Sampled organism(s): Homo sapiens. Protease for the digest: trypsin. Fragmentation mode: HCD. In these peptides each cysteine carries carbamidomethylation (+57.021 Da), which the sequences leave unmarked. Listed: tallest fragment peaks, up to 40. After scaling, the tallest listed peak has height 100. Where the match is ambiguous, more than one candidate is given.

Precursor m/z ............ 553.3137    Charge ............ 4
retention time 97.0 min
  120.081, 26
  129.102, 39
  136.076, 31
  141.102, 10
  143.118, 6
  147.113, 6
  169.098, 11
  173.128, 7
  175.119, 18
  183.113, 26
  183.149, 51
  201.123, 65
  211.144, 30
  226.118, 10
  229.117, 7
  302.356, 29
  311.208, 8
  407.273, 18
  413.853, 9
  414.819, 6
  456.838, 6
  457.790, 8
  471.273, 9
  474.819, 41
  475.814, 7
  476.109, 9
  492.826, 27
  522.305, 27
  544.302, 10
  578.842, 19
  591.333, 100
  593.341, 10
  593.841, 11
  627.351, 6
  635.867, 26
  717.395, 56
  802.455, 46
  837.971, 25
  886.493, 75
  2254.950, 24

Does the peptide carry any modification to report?
No, none.

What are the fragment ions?
175.119: y1 +R, 407.273: y7^2, 522.305: y9^2 +DD, 578.842: y10^2 +L, 635.867: y11^2 +N, 717.395: y12^2 +Y, 802.455: y14^2 +GI, 837.971: y15^2 +A, 886.493: y16^2 +P, 591.333: y16^3, 229.117: b2 +EV, 627.351: y11-17^2, 201.123: a2, 141.102: internal PA-28, 169.098: internal PA, 183.149: internal PL-28, 211.144: internal PL, 226.118: internal PAG, 136.076: immonium Y

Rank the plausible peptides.
EVPLPAGIYNLDDLKALGRR
Match probability: 0.99

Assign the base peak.
m/z 591.333 represents y16^3, namely the last 16 residues (PAGIYNLDDLKALGRR), charge 3+.

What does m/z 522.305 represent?
At m/z 522.305 the ion is y9^2, which denotes the last 9 residues (DDLKALGRR), charge 2+.

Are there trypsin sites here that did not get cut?
2; cleavage was missed after K15 and R19.